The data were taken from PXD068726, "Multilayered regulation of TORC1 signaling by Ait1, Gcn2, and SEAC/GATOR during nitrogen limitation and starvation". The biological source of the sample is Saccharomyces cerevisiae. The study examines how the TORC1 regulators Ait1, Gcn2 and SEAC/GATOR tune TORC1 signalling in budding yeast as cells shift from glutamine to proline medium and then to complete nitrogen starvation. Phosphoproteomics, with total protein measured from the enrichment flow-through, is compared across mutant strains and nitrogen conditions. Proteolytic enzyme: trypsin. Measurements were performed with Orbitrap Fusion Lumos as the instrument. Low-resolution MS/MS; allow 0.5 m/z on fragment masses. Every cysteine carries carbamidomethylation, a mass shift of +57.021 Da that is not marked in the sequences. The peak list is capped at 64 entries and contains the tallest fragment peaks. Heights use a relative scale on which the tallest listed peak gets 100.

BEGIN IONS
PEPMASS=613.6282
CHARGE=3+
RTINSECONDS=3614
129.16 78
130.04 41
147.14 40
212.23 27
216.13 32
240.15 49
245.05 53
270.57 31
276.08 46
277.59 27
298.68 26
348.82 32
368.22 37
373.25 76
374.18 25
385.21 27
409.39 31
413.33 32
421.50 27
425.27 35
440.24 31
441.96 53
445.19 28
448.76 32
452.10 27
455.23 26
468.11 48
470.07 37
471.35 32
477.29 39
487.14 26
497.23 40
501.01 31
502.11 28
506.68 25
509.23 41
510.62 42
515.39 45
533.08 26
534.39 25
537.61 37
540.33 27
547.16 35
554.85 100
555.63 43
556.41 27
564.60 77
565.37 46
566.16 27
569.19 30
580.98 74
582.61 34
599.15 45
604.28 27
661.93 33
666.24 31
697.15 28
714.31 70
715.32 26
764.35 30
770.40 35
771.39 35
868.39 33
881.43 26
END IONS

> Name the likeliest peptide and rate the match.
- KQQTIDEQSQIS(ph)PEK	99%

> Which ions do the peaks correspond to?
129.16 is b2^2 or y1-H2O; 373.25 is y3; 580.98 is p-H3PO4^3; 714.31 is b6; 276.08 is y2; 599.15 is b5; 147.14 is y1; 868.39 is y7; 764.35 is y6-NH3; 540.33 is y4; 385.21 is b3; 715.32 is b6 isotope; 374.18 is y3 isotope